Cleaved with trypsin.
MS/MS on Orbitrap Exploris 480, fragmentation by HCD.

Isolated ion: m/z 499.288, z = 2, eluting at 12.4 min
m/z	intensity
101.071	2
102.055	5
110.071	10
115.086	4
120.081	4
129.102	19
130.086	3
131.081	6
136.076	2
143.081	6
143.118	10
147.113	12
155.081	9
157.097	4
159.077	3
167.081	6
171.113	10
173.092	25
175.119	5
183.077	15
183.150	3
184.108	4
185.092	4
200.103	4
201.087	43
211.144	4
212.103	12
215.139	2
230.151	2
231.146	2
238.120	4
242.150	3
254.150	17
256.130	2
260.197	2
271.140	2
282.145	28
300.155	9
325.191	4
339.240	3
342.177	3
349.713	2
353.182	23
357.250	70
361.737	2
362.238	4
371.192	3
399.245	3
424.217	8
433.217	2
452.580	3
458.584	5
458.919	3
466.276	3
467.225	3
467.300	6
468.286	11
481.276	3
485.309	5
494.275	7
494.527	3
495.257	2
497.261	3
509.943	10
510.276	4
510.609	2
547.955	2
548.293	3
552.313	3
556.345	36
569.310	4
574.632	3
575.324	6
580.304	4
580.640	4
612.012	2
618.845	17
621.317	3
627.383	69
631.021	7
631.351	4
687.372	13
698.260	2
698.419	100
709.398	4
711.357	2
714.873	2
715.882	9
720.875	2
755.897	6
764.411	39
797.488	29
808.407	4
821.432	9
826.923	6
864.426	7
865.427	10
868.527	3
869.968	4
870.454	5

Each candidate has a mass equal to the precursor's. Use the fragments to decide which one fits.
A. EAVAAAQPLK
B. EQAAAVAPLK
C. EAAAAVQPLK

Answer: A
Matched b and y ions by option: 14 for A, 4 for B and 8 for C.

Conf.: 0.99
Ion assignments: 147.113 y(1), 260.197 y(2), 357.250 y(3), 485.309 y(4), 556.345 y(5), 627.383 y(6), 698.419 y(7), 349.713 y(7)^2, 797.488 y(8), 399.245 y(8)^2, 868.527 y(9), 201.087 b(2), 300.155 b(3), 371.192 b(4), 129.102 y(1)-H2O, 130.086 y(1)-NH3, 339.240 y(3)-H2O, 467.300 y(4)-H2O, 468.286 y(4)-NH3, 183.077 b(2)-H2O, 282.145 b(3)-H2O, 353.182 b(4)-H2O, 424.217 b(5)-H2O, 495.257 b(6)-H2O, 102.055 a(1), 173.092 a(2), 115.086 int AA-CO, 143.081 int AA, 143.118 int AV-CO, 171.113 int AV, 183.150 int PL-CO, 200.103 int AQ, 211.144 int PL, 242.150 int AVA, 271.140 int AAQ, 342.177 int AAAQ, 101.071 imm(Q)